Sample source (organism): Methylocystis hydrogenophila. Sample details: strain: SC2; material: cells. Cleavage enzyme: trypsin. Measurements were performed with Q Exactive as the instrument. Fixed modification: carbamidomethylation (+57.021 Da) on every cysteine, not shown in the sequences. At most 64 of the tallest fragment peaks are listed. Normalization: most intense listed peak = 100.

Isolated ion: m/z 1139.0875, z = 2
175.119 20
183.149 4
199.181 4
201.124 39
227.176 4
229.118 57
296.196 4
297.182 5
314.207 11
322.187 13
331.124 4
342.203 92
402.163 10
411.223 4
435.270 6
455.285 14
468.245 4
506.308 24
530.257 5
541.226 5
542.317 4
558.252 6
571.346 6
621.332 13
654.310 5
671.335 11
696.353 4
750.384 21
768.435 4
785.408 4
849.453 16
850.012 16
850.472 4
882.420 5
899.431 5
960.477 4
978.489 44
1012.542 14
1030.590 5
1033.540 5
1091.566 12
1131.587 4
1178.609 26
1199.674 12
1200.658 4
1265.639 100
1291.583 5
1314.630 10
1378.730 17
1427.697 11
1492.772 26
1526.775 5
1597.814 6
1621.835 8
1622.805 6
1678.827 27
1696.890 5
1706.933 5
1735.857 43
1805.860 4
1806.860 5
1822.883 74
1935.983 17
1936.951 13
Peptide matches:
* DIIISGGENISSIEVEDALFR: 0.99
Mods: none | Molecular formula: C99H161N25O36 | Monoisotopic mass: 2276.1536 Da | Cleavages seen: 19 of 20 | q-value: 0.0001 | Order not fixed by the main ion series: D1-I2
Peak labels:
175.119 y(1)
322.187 y(2)
435.270 y(3)
506.308 y(4)
621.332 y(5)
750.384 y(6)
849.453 y(7)
978.489 y(8)
1091.566 y(9)
1178.609 y(10)
1265.639 y(11)
1378.730 y(12)
1492.772 y(13)
1621.835 y(14)
1678.827 y(15)
1735.857 y(16)
1822.883 y(17)
1935.983 y(18)
229.118 b(2)
342.203 b(3)
455.285 b(4)
542.317 b(5)
785.408 b(8)
899.431 b(9)
1012.542 b(10)
960.477 y(8)-H2O
1805.860 y(17)-NH3
882.420 b(9)-NH3
201.124 a(2)
314.207 a(3)
199.181 int. II-CO
227.176 int. II
331.124 int. SGGE
1806.860 y(17)-NH3 iso1